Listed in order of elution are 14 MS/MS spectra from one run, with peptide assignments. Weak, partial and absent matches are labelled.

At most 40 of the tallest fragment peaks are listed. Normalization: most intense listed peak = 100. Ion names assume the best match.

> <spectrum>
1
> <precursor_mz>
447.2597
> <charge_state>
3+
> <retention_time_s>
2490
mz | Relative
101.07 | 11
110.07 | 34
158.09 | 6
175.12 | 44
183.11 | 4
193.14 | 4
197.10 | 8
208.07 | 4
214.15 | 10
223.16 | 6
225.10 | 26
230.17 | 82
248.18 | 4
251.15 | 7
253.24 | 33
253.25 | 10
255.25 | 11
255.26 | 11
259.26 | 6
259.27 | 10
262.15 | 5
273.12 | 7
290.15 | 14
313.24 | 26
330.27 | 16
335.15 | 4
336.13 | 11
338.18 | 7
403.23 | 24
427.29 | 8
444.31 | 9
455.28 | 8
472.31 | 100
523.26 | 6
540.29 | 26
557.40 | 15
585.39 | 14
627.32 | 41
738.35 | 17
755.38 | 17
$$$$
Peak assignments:
y1 +R	175.12
y2 +D	290.15
y3 +L	403.23
y4 +H	540.29
y5 +S	627.32
y6 +Q	755.38
b2 +K(+229.16)N	472.31
b3 +L	585.39
y1-NH3	158.09
y2-NH3	273.12
y4-NH3	523.26
y6-NH3	738.35
b2-NH3	455.28
a1	330.27
a2	444.31
a3	557.40
internal SH-CO	197.10
internal HL-CO	223.16
internal SH	225.10
internal HL	251.15
internal SHL	338.18
immonium Q	101.07
immonium H	110.07
cleaved tag	230.17
Likeliest peptide: K(+229.16)NLQSHLDR
Estimated probability: 0.70
Also possible: (+229.16)-KNLQSHLDR, probability 0.25
Organism: Mytilus galloprovincialis

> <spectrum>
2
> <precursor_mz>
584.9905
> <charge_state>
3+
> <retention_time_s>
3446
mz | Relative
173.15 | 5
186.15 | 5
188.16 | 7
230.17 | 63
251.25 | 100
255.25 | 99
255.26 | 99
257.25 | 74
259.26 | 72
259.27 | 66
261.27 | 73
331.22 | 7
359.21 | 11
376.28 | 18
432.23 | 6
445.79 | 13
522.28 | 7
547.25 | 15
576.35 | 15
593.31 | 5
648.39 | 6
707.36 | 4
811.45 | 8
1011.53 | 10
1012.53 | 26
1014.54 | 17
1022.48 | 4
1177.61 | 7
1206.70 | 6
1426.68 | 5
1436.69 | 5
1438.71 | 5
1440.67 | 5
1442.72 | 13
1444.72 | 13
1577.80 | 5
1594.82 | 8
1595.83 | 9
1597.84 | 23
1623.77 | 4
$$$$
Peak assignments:
y1 +K(+229.16)	376.28
y3 +AE	576.35
y7	1206.70
b2 +(+229.16)-SD	432.23
b3 +D	547.25
b7	1177.61
cleaved tag	230.17
Likeliest peptide: (+229.16)-SDDTGK(+229.16)DAEK(+229.16)
Estimated probability: 0.60

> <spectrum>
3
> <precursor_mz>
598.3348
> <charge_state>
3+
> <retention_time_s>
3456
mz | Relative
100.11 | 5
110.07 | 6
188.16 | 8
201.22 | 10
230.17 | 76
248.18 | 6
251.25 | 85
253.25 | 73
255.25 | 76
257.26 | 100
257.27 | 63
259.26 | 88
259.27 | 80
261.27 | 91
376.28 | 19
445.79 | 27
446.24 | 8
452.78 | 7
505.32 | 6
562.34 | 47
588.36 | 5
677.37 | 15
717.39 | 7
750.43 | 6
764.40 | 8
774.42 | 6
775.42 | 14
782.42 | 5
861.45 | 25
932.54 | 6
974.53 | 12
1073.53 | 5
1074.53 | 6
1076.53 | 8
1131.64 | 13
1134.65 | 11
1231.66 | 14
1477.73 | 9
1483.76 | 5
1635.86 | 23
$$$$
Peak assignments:
y1 +K(+229.16)	376.28
y2 +E	505.32
y3 +G	562.34
y4 +N(+0.98)	677.37
y5 +S	764.40
y6 +P	861.45
b2 +(+229.16)-SE	446.24
b4 +K(+229.16)E	932.54
b7 +PSN(+0.98)	1231.66
cleaved tag	230.17
Likeliest peptide: (+229.16)-SEK(+229.16)EPSN(+0.98)GEK(+229.16)
Estimated probability: 0.90
Modified residues: a TMT 6/10/11-plex tag on the N-terminus, a TMT 6/10/11-plex tag on K3, deamidation on N7 and a TMT 6/10/11-plex tag on K10; Chemical formula: C68[13C]12H132N15[15N]3O27; Mass error: +0.2 ppm; Explained intensity: 21%; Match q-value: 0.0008

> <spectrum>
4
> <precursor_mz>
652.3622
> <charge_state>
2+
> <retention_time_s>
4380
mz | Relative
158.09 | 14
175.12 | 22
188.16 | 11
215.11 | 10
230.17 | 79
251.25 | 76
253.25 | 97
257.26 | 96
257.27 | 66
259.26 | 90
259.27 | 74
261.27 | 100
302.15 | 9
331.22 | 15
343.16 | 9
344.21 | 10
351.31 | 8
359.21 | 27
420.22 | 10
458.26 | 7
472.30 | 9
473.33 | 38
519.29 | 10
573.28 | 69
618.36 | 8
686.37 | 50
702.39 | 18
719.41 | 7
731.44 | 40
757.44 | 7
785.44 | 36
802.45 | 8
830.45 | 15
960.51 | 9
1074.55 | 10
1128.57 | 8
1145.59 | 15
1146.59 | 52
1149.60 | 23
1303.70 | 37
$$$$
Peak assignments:
y1 +R	175.12
y4 +TSG	420.22
y5 +V	519.29
y6 +V	618.36
y7 +L	731.44
y9 +ND	960.51
b1 +(+229.16)-N	344.21
b2 +N	458.26
b3 +D	573.28
b4 +L	686.37
b5 +V	785.44
y1-NH3	158.09
y2-NH3	215.11
y3-NH3	302.15
a5	757.44
internal NDL	343.16
cleaved tag	230.17
Likeliest peptide: (+229.16)-NNDLVVTSGR
Estimated probability: 0.75

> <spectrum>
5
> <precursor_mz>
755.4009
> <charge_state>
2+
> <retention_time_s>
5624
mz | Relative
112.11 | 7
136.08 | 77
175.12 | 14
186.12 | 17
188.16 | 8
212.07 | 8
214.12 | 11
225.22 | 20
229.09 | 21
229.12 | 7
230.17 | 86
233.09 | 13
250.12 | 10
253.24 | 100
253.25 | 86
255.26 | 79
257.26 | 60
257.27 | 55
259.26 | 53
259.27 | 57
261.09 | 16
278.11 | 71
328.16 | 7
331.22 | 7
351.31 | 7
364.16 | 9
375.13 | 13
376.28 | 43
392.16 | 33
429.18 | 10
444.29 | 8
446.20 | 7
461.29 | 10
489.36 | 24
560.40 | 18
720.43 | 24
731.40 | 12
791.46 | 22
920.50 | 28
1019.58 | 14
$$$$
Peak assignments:
y1 +K(+229.16)	376.28
y2 +L	489.36
y3 +A	560.40
y4 +C(+57.02)	720.43
y5 +A	791.46
y6 +E	920.50
y7 +V	1019.58
b2 +YN	278.11
b3 +N	392.16
b2-NH3	261.09
b3-NH3	375.13
a2	250.12
a3	364.16
internal NNV	328.16
immonium Y	136.08
cleaved tag	230.17
Likeliest peptide: YNNVVEAC(+57.02)ALK(+229.16)
Estimated probability: 0.99
Modified residues: carbamidomethylation on C8 and a TMT 6/10/11-plex tag on K11; Chemical formula: C63[13C]4H109N16[15N]O20S; Mass error: +0.8 ppm; Explained intensity: 42%; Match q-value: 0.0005; Organism: Mytilus galloprovincialis

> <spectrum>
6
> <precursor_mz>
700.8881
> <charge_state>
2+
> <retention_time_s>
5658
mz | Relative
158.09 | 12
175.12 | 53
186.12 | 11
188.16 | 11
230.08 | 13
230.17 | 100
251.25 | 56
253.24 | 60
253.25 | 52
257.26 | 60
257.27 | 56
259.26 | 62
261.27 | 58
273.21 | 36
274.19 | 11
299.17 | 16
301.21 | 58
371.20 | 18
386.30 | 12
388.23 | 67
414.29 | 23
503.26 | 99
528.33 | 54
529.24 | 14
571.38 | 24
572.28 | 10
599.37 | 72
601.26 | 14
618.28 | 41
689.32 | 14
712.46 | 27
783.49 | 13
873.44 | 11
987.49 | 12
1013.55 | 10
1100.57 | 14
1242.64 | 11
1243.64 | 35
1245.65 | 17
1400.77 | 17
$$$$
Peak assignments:
y1 +R	175.12
y2 +V	274.19
y3 +N	388.23
y4 +D	503.26
y5 +N(+0.98)	618.28
y6 +A	689.32
y8 +AI	873.44
y9 +N	987.49
y10 +L	1100.57
b1 +(+229.16)-A	301.21
b2 +L	414.29
b3 +N	528.33
b4 +A	599.37
b5 +I	712.46
b6 +A	783.49
b8 +N(+0.98)D	1013.55
y1-NH3	158.09
y3-NH3	371.20
y5-NH3	601.26
a1	273.21
a2	386.30
a4	571.38
precursor	1400.77
internal DN	230.08
internal LNA	299.17
cleaved tag	230.17
Likeliest peptide: (+229.16)-ALNAIAN(+0.98)DNVR
Estimated probability: 0.99
Modified residues: a TMT 6/10/11-plex tag on the N-terminus and deamidation on N7; Chemical formula: C56[13C]4H102N17[15N]O20; Mass error: -0.4 ppm; Explained intensity: 62%; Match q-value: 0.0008; Organism: Mytilus galloprovincialis

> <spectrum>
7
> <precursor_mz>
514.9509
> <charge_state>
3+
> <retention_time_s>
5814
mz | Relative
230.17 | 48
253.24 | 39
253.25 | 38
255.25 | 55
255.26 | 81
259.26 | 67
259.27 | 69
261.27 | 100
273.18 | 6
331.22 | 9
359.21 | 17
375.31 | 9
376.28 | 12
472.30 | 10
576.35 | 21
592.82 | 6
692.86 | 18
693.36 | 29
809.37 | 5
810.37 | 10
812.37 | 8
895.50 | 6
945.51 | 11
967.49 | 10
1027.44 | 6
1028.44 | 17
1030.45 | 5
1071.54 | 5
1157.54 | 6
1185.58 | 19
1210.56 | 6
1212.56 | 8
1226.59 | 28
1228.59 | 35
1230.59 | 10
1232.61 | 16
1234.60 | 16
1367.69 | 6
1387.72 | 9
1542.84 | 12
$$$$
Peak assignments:
y1 +K(+229.16)	376.28
y3 +AE	576.35
y9^2+	592.82
b1 +(+229.16)-E	359.21
b2 +L	472.30
b7	967.49
a1	331.22
precursor	1542.84
cleaved tag	230.17
Likeliest peptide: (+229.16)-ELTSVADAEK(+229.16) + a sodium ion in place of a proton (+21.982 Da) (site open)
Estimated probability: 0.25

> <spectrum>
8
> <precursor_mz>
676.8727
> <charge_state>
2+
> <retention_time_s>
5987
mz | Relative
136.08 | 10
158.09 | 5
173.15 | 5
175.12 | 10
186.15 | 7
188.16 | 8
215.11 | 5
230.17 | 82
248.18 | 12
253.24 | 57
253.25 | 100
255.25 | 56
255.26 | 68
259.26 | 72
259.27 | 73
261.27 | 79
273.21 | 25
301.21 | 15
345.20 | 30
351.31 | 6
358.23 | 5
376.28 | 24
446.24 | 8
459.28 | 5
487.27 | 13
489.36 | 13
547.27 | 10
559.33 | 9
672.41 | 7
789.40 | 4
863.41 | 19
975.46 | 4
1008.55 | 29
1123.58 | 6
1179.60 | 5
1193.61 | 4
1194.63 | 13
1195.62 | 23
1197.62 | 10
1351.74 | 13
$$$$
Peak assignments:
y1 +R	175.12
y10	1008.55
b1 +(+229.16)-N(+0.98)	345.20
b2 +T	446.24
b3 +I	559.33
b4 +L	672.41
y1-NH3	158.09
y2-NH3	215.11
immonium Y	136.08
cleaved tag	230.17
Likeliest peptide: (+229.16)-N(+0.98)TILATGGYGR
Estimated probability: 0.75

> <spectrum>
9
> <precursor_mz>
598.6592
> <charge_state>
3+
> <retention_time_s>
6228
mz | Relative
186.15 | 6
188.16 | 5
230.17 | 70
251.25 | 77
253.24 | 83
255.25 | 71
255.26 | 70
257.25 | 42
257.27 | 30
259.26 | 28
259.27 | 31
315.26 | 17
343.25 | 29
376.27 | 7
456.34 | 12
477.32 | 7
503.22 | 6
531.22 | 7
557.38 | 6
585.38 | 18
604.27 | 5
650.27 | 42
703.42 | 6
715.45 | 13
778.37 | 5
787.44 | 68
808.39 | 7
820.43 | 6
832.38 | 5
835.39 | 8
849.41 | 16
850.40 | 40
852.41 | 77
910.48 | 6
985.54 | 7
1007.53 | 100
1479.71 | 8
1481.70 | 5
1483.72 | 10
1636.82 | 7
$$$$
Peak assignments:
y1 +K(+229.16)	376.27
y2 +T	477.32
y6	910.48
y7 +P	1007.53
b1 +(+229.16)-L	343.25
b2 +L	456.34
b3 +E	585.38
b5 +SD	787.44
a1	315.26
a3	557.38
internal PNAPE(+21.98)	531.22
cleaved tag	230.17
Likeliest peptide: (+229.16)-LLESDPNAPETK(+229.16) + a sodium ion in place of a proton (+21.982 Da) (site open)
Estimated probability: 0.90
Organism: Mytilus galloprovincialis

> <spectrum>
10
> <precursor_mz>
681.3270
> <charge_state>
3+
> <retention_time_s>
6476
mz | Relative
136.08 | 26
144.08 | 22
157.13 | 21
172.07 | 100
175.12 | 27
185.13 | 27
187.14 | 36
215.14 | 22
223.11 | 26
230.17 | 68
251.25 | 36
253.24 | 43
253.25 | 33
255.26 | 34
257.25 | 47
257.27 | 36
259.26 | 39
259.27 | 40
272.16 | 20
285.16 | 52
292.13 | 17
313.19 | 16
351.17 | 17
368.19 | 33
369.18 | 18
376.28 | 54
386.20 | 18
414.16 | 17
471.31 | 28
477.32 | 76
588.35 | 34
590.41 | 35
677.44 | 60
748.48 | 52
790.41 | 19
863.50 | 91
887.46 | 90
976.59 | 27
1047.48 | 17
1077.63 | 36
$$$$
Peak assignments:
y1 +R	175.12
y5	588.35
y7 +SD	790.41
y8 +P	887.46
y9 +C(+57.02)	1047.48
b2 +IA	185.13
b3 +S	272.16
a2	157.13
immonium Y	136.08
Likeliest peptide: IASYQALM(+15.99)TC(+57.02)PSDNVLSR
Estimated probability: 0.90
Modified residues: oxidation on M8 and carbamidomethylation on C10; Chemical formula: C85H140N24O30S2; Mass error: -0.8 ppm; Explained intensity: 19%; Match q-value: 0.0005

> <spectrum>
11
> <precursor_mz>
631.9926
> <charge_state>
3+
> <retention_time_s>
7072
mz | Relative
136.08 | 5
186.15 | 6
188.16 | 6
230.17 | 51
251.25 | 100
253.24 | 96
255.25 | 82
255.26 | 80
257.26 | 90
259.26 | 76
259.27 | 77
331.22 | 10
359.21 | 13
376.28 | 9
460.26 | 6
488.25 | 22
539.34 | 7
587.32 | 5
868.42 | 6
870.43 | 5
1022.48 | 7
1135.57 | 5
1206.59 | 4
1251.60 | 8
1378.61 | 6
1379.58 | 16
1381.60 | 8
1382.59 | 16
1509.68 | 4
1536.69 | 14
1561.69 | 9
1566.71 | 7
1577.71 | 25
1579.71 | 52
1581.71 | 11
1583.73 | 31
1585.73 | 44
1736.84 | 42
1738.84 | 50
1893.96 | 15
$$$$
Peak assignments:
y1 +K(+229.16)	376.28
y2 +Y	539.34
y7	1022.48
y8 +L	1135.57
y9 +A	1206.59
b1 +(+229.16)-E	359.21
b2 +E	488.25
b3 +V	587.32
a1	331.22
a2	460.26
precursor	1893.96
immonium Y	136.08
cleaved tag	230.17
Likeliest peptide: (+229.16)-EEVTALGGSMEYK(+229.16) and a sodium ion in place of a proton (+21.982 Da), position not fixed by the fragments
Estimated probability: 0.40

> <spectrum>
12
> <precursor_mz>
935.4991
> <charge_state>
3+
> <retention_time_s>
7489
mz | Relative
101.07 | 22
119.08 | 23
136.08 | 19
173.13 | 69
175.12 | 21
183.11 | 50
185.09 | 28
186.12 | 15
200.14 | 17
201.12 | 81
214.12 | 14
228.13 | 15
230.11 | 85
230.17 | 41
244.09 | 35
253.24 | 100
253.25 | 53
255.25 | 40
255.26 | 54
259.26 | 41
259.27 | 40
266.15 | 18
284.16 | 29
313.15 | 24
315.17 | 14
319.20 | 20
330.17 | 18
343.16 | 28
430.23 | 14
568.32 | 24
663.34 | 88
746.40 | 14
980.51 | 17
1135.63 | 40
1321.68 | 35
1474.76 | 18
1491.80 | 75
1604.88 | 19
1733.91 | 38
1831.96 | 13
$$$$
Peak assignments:
y1 +R	175.12
y6	663.34
y8 +K(+229.16)D	1135.63
y8^2+	568.32
y10 +AD	1321.68
y12 +GI	1491.80
y12^2+	746.40
y13 +I	1604.88
y14 +E	1733.91
b2 +VT	201.12
b4 +TQ	430.23
y12-NH3	1474.76
b2-H2O	183.11
b3-H2O	284.16
a2	173.13
internal NV-CO	186.12
internal QV-CO	200.14
internal NV	214.12
internal QV	228.13
internal TQ	230.11
internal EN	244.09
internal QVS	315.17
internal SIE	330.17
internal ENV	343.16
immonium Q	101.07
cleaved tag	230.17
Likeliest peptide: VTTQVSIENVEIGIADK(+229.16)DQTTASR
Estimated probability: 0.90
Modified residues: a TMT 6/10/11-plex tag on K17; Chemical formula: C115[13C]4H203N32[15N]O44; Mass error: -0.4 ppm; Explained intensity: 65%; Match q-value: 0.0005; Organism: Mytilus galloprovincialis

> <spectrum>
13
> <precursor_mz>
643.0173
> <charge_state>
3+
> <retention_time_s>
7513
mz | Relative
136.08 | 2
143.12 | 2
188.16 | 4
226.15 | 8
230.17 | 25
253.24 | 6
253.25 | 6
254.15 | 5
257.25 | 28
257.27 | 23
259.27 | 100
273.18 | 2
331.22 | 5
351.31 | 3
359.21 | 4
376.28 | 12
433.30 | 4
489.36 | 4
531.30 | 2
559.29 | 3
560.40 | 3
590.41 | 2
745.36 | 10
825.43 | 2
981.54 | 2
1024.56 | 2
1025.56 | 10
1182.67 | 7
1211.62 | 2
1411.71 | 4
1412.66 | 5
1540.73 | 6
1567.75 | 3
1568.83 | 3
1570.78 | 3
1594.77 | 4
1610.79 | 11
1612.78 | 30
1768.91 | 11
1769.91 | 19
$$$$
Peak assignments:
y1 +K(+229.16)	376.28
y2 +I	489.36
y12	1568.83
b1 +(+229.16)-E	359.21
b3 +AE	559.29
b5 +AD	745.36
a1	331.22
a3	531.30
cleaved tag	230.17
Likeliest peptide: (+229.16)-EAEADVTTLEQIK(+229.16), carrying a sodium ion in place of a proton (+21.982 Da) at an undetermined site
Estimated probability: 0.40

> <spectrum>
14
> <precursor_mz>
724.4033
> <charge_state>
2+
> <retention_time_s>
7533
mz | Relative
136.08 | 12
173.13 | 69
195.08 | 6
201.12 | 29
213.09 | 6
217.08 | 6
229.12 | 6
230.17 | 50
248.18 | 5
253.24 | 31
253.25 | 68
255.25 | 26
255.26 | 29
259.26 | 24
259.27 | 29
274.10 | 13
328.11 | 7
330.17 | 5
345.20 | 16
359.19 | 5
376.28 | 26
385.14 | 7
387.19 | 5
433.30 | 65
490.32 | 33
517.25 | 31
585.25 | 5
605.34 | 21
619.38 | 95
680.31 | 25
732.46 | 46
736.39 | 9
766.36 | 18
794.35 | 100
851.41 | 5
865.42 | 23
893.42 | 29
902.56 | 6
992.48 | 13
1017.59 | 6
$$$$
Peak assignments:
y1 +K(+229.16)	376.28
y2 +G	433.30
y3 +W	619.38
y4 +I	732.46
y6 +GL	902.56
y7 +D	1017.59
b2 +TV	201.12
b3 +E	330.17
b6-H2O	585.25
a2	173.13
internal TDG	274.10
internal TDGL	387.19
cleaved tag	230.17
Likeliest peptide: TVETDGLIWGK(+229.16)
Estimated probability: 0.99
Modified residues: a TMT 6/10/11-plex tag on K11; Chemical formula: C63[13C]4H107N14[15N]O20; Mass error: -0.1 ppm; Explained intensity: 42%; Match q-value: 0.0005; Organism: Mytilus galloprovincialis

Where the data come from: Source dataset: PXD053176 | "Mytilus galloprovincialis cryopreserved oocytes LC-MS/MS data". organism=Mytilus galloprovincialis. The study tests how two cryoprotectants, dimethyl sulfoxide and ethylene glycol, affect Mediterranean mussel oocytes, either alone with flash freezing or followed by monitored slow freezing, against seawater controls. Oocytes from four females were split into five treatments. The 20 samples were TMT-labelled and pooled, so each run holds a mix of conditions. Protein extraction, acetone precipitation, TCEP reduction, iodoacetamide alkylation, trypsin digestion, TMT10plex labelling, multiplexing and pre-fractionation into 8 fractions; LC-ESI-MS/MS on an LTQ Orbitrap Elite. Sample conditions: material: oocytes; multiplexed conditions: seawater control, DMSO 1.5 M, ethylene glycol 1.5 M, each cryoprotectant with flash freezing or monitored slow freezing; fraction: 3. The enzyme used for digestion was trypsin. The mass spectrometer used for acquisition was LTQ Orbitrap Elite.